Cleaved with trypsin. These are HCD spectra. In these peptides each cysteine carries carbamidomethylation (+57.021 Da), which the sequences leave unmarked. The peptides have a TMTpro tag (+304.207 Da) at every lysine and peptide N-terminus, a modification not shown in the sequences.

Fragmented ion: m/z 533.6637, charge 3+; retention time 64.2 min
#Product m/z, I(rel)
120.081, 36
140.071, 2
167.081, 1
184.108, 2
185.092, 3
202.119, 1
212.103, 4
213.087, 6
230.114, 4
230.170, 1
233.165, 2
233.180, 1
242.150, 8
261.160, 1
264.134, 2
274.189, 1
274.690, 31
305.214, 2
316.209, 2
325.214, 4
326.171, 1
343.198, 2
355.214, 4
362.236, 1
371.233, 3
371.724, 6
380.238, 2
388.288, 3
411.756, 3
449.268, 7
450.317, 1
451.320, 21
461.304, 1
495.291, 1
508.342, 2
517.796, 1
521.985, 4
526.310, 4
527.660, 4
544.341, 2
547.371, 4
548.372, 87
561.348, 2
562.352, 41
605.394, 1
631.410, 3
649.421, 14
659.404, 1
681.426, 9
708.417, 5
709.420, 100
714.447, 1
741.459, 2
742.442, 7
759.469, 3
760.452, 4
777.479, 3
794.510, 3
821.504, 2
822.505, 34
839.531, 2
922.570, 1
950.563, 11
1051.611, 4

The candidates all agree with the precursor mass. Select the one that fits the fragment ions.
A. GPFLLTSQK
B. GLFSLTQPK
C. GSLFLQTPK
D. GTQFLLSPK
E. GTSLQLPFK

Pick C, GSLFLQTPK.

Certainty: 99%
Fragment annotation:
- imm(F), 120.081
- int(QT-CO), 202.119
- int(QT-H2O), 212.103
- int(QT), 230.114
- int(LF-CO), 233.165
- int(LQ), 242.150
- int(LF), 261.160
- y2^2+, 274.690
- intact tag, 305.214
- y3-H2O^2+, 316.209
- y3^2+, 325.214
- int(LQT), 343.198
- b1, 362.236
- y4-H2O^2+, 380.238
- b2, 449.268
- y1, 451.320
- prec-H2O^3+, 527.660
- b3-H2O, 544.341
- y2, 548.372
- b3, 562.352
- y3-H2O, 631.410
- y3, 649.421
- a4, 681.426
- b4, 709.420
- y4-H2O, 759.469
- y4-NH3, 760.452
- y4, 777.479
- a5, 794.510
- b5, 822.505
- a6, 922.570
- b6, 950.563
- b7, 1051.611